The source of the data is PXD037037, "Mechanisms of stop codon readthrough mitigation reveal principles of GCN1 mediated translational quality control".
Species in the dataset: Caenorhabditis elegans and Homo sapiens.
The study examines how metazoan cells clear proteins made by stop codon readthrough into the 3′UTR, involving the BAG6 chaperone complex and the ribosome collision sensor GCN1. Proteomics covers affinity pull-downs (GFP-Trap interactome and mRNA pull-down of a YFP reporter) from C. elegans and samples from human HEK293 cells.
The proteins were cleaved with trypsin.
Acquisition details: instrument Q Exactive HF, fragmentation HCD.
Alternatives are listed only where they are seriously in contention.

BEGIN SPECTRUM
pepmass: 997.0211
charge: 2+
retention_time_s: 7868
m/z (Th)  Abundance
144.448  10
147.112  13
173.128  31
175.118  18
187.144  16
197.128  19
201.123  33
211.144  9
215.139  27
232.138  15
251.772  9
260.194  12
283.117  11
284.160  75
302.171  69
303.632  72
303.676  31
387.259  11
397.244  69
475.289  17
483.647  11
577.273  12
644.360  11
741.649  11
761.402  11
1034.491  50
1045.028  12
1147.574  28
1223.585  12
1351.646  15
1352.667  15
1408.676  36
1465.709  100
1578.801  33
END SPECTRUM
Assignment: no peptide assigned
Observed mass: 1992.028 Da